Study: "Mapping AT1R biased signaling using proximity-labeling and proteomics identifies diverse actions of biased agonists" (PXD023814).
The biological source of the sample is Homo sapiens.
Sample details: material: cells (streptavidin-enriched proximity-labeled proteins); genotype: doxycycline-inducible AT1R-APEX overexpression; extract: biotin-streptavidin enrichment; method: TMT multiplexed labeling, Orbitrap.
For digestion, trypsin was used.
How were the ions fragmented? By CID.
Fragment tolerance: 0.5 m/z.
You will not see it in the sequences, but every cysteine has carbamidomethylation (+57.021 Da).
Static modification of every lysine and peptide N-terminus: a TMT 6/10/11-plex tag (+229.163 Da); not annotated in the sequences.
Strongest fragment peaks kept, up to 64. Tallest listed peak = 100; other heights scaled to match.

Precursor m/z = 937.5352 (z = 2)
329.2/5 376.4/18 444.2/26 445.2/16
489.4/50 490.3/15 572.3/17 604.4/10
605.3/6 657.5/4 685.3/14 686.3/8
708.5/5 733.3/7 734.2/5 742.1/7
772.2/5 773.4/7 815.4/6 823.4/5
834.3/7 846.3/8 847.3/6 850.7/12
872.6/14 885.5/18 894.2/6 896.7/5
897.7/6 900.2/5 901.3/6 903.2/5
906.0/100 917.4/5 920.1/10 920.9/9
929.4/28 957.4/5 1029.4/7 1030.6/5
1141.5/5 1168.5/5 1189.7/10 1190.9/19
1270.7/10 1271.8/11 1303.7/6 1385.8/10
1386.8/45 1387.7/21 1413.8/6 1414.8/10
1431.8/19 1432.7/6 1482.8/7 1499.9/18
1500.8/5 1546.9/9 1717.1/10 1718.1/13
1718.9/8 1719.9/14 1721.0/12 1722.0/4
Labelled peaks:
| m/z | ion |
|---|---|
| 489.4 | y2 |
| 929.4 | precursor-NH3 2+ |
| 444.2 | b2 |
| 376.4 | y1 |
| 572.3 | b3 |
| 490.3 | y2 isotope |
| 685.3 | b4 |
| 1385.8 | b10 |
| 1270.7 | b9 |
| 604.4 | y3 |
| 1189.7 | y8 |
| 686.3 | b4 isotope |
| 733.3 | y4 |
| 773.4 | y11 2+ |
| 1413.8 | y10-NH3 |
| 329.2 | b1 |
| 957.4 | y6-NH3 |
| 1141.5 | b8 |
| 657.5 | a4 |
Peptide: VDQLSQQLEDLK
Match probability: 99%
Chemical formula: C76[13C]8H142N18[15N]2O27
Precursor mass error: -0.2 ppm
Cleavages seen: 8 of 11
From protein: Apoptosis-stimulating of p53 protein 1 (PPP1R13B, Q96KQ4)
Position in protein: 235-246
Species: Homo sapiens
Measured neutral mass: 1873.056 Da
Stretches of unproven order: S5-L8